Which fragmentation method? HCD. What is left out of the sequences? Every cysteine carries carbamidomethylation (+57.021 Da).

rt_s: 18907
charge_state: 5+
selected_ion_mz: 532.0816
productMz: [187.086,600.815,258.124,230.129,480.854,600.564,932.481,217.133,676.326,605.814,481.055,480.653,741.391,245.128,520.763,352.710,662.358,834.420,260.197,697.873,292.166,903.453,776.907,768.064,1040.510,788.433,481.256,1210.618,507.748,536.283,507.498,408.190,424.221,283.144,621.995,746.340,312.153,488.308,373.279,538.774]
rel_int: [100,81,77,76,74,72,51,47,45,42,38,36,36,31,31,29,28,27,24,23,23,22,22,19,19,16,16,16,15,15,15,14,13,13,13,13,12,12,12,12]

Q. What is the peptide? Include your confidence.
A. AWPFYKPVDASALGLHDYHDIIK
Confidence: 0.99

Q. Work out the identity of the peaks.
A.
217.133: internal-PF-CO
230.129: a2+
245.128: internal-PF
258.124: b2+
260.197: y2+
292.166: internal-YK
312.153: internal-PVD
373.279: y3+
408.190: internal-PFY
480.653: y21^5
480.854: y21^5 isotope
481.055: y21^5 2nd isotope
481.256: y21^5 3rd isotope
488.308: y4+
520.763: y8++
536.283: internal-PFYK
605.814: y10++
621.995: y17+++
662.358: y11++
697.873: y12++
741.391: y13++
768.064: y20+++
776.907: y14++
788.433: y6+
834.420: y15++
903.453: y7+
932.481: y17++
1040.510: y8+
1210.618: y10+